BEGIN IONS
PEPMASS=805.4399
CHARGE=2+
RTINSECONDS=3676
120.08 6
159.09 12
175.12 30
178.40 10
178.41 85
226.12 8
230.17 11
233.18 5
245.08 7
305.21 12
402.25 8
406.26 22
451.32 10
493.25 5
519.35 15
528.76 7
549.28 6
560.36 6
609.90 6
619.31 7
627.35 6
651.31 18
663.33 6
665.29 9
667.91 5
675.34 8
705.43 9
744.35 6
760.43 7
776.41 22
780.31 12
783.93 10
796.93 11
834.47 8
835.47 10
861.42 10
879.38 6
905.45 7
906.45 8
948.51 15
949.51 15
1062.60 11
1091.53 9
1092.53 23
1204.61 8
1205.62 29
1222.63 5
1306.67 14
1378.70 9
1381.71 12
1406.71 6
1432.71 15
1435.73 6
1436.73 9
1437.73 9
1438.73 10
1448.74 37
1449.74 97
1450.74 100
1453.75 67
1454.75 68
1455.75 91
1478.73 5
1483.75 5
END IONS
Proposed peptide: (tmtpro)-TLWENLC(cam)TIR
Estimated probability: 99%
Calculated monoisotopic mass: 1608.8619 Da
Precursor mass error: +2.1 ppm
Explained intensity: 17%
Backbone bonds with an ion: 7 of 9
From protein: DNA-binding protein SATB2 (SATB2, Q9UPW6)
Precursor neutral mass: 1608.865 Da
Residues whose order the peaks leave open: C7-I9
Matched peaks: 175.12 y1, 549.28 y4, 776.41 y6, 905.45 y7, 1091.53 y8, 1204.61 y9, 406.26 b1, 519.35 b2, 705.43 b3, 834.47 b4, 948.51 b5, 159.09 immonium W, 305.21 cleaved tag, 949.51 b5 isotope

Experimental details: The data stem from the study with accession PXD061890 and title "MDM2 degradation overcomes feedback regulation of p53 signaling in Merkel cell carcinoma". The sample under study is from Homo sapiens. Proteins were digested with trypsin. Instrument: Orbitrap Fusion Lumos (fragmentation by HCD).